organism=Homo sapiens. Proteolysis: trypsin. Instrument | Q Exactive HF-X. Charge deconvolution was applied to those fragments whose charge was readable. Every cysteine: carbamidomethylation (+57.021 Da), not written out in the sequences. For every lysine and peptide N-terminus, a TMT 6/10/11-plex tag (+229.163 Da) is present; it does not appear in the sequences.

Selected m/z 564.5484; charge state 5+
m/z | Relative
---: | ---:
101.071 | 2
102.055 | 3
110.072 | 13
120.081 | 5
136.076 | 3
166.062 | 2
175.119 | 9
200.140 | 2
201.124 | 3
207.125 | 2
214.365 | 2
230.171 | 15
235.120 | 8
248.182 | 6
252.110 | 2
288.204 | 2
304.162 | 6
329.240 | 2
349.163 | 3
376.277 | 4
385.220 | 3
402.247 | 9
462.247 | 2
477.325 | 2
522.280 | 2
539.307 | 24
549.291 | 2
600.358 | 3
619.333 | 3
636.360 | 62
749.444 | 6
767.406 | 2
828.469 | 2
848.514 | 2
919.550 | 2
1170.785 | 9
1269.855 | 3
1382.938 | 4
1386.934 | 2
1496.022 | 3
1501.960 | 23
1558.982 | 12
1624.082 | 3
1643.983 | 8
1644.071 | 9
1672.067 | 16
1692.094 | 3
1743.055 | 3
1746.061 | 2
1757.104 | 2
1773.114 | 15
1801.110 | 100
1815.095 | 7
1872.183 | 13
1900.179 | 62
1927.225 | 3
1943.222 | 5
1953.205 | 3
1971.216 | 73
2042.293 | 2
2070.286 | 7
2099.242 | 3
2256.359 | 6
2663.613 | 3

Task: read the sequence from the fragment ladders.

Precursor neutral mass is 2817.706 Da (m/z 564.5484, charge state 5+).

From the C-terminus, the y series, with water plus one proton (19.018) as its origin:
y1 175.119: +156.101 = R
y2 288.204: +113.085 = L/I
y3 402.247: +114.043 = N
y4 539.307: +137.060 = H
y5 636.360: +97.053 = P
y6 749.444: +113.084 = L/I
y7 848.514: +99.070 = V
y8 919.550: +71.036 = A
Taking the last y ion from MH+ leaves 1899.16 = a gap, left open

With a proton (1.007) as the starting point, the b ladder from the N-terminus reads:
b1 329.240: +328.233 = V with the terminal +229.16
b? 1386.934: +1057.694 = a gap, left open
b? 1501.960: +115.026 = D
b? 1558.982: +57.022 = G
b? 1672.067: +113.085 = L/I
b? 1801.110: +129.043 = E
b? 1900.179: +99.069 = V
b? 1971.216: +71.037 = A
b? 2070.286: +99.070 = V

Reading, N- to C-terminus: V[1057.694 Da]DGLEVAVLPHNLR (unresolved stretches are given as masses). Each L may be isoleucine.

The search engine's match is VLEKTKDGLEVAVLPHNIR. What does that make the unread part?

Gap 1057.694 -> LEK(+229.16)TK(+229.16) (1057.690)
The peptide's calculated mass is 2817.705 Da.

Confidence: 99%
What each peak is: 102.06 is imm(E); 110.07 is imm(H); 175.12 is y1; 207.13 is internal-PH-CO; 230.17 is tag ion; 235.12 is internal-PH; 252.11 is internal-HN; 288.20 is y2; 329.24 is b1; 349.16 is internal-PHN; 385.22 is y3-NH3; 402.25 is y3; 462.25 is internal-LPHN; 522.28 is y4-NH3; 539.31 is y4; 619.33 is y5-NH3; 636.36 is y5; 749.44 is y6; 848.51 is y7; 919.55 is y8; 1386.93 is b6; 1501.96 is b7; 1558.98 is b8; 1644.07 is a9; 1672.07 is b9; 1773.11 is a10; 1801.11 is b10; 1872.18 is a11; 1900.18 is b11; 1943.22 is a12; 1953.21 is b12-H2O; 1971.22 is b12; 2042.29 is a13; 2070.29 is b13